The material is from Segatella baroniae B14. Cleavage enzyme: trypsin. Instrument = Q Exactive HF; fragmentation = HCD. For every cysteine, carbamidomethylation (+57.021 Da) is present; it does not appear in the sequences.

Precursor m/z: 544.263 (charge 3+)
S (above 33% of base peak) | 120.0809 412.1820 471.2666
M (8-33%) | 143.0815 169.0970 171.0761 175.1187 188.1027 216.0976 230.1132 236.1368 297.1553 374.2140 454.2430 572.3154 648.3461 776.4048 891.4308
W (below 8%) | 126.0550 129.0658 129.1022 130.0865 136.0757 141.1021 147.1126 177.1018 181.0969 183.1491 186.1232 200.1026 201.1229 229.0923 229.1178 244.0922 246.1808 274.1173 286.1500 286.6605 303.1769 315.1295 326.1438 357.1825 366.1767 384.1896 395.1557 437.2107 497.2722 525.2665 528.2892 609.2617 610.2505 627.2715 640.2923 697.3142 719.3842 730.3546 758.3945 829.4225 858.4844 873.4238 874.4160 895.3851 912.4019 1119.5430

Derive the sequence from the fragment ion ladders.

Precursor (3+) at m/z 544.263: neutral mass 1629.767 Da.

y ladder (C-terminus first), start = water + proton (19.018):
y1 175.1187: +156.1009 = R
y2 303.1769: +128.0582 = Q
y3 374.2140: +71.0371 = A
y4 471.2666: +97.0526 = P
y5 572.3154: +101.0488 = T
y6 719.3842: +147.0688 = F
y7 776.4048: +57.0206 = G
y8 891.4308: +115.0260 = D
y10 1119.5430: +228.1122 = possibly D + L/I, or E + V, or M + P
From the final y ion to the full peptide (MH+): 511.23 = an unassigned stretch

The b-ion series, read from the N-terminus, with a start of 1.007 (one proton):
b2 216.0976: +215.0903 = possibly N + T, or Q + S
b4 384.1896: +168.0920 = possibly A + P
b6 627.2715: +243.0819 = possibly D + Q, or E + N, or G + W
b ion 912.4019: +285.1304 = possibly E + R, or V + W

b 384.1896 plus y 1119.5430 differs from the neutral mass plus two protons by 128.05 = Q
b 627.2715 plus y 1119.5430 differs from the neutral mass plus two protons by 115.03 = D
b 627.2715 plus y 891.4308 differs from the neutral mass plus two protons by 113.08 = L/I

Reading, N- to C-terminus: [gap 215.0903][gap 168.0920]QDLDGFTPAQR (unresolved stretches are given as masses). I and L are not distinguished.

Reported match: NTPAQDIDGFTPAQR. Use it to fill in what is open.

215.0903 = NT (calculated 215.091)
168.0920 = PA (calculated 168.090)
The whole peptide comes to 1629.775 Da, against 1629.767 measured.

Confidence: 0.99
Interpreted peaks: 471.2666 -> y4 | 412.1820 -> PAQD internal | 120.0809 -> imm. F | 572.3154 -> y5 | 891.4308 -> y8 | 776.4048 -> y7 | 297.1553 -> PAQ internal | 188.1027 -> a2 | 236.1368 -> y4^2 | 374.2140 -> y3 | 175.1187 -> y1 | 216.0976 -> b2 | 454.2430 -> y4-NH3 | 169.0970 -> PA internal | 141.1021 -> PA-CO internal | 609.2617 -> b6-H2O | 873.4238 -> y8-H2O | 640.2923 -> PAQDID internal | 719.3842 -> y6 | 201.1229 -> DI-CO internal | 758.3945 -> y7-H2O | 610.2505 -> b6-NH3 | 525.2665 -> PAQDI internal | 627.2715 -> b6 | 303.1769 -> y2 | 315.1295 -> AQD internal | 286.1500 -> y2-NH3 | 244.0922 -> QD internal | 286.6605 -> y5^2 | 895.3851 -> b9-NH3 | 229.1178 -> DI internal | 200.1026 -> AQ internal | 437.2107 -> y8-H2O^2 | 912.4019 -> b9 | 384.1896 -> b4 | 366.1767 -> b4-H2O | 1119.5430 -> y10